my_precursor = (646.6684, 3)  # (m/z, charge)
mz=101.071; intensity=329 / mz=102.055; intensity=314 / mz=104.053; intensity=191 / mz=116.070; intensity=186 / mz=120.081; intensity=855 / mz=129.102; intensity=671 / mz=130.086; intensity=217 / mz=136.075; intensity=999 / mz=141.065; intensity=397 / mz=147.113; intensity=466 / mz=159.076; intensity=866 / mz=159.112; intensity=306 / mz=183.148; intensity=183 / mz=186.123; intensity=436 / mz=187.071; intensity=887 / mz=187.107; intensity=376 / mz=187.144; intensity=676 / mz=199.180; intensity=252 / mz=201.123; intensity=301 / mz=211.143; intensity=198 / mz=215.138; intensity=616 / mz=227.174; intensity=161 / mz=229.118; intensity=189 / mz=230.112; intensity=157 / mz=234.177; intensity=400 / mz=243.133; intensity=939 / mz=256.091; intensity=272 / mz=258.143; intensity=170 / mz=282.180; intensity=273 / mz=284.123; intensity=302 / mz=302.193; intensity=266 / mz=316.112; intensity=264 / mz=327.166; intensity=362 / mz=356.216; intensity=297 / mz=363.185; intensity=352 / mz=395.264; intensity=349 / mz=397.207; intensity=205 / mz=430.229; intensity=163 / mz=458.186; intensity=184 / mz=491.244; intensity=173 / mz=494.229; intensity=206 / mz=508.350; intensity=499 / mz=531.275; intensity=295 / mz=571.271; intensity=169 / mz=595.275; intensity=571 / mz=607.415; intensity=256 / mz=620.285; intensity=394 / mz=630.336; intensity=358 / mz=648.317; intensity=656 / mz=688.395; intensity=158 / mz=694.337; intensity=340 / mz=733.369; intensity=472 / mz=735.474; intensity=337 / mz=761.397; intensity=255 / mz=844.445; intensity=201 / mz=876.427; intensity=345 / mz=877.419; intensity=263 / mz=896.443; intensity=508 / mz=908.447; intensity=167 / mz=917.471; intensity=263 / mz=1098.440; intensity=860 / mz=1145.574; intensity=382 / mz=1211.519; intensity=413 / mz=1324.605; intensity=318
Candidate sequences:
  DAEAALKAFIDVVTAEM[+15.9949]K: 0.99
Modifications: oxidation on M17
Matched intensity: 34%
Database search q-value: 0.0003
Protein: HU family DNA-binding protein (GXM18_22690, A0ABX6JHC0)
Species: Blautia producta
Observed mass: 1936.983 Da
Order not fixed by the main ion series: D1-A2, K7-F9, A15-M17
Identified fragments:
102.055,immonium E
104.053,immonium M
120.081,immonium F
129.102,y1-18
130.086,y1-17
147.113,y1
159.076,a2
187.071,b2
316.112,b3
397.207,y7^2
430.229,y4-64
458.186,b5
494.229,y4
531.275,y5-64
571.271,b6
595.275,y5
694.337,y6
896.443,b17^2
908.447,y8
917.471,b9
1145.574,b11

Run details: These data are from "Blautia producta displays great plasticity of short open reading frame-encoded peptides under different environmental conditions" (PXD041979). Sampled organism(s): Blautia producta ATCC 27340 = DSM 2950. Sample conditions: strain: DSM 2950; genome: CP039126; material: cells; time: exponential phase; medium: YCFA; extract: low-molecular-weight fraction, basic depletion (ACN/TEAB). Protein digestion was performed with trypsin. Peptides were fragmented with HCD.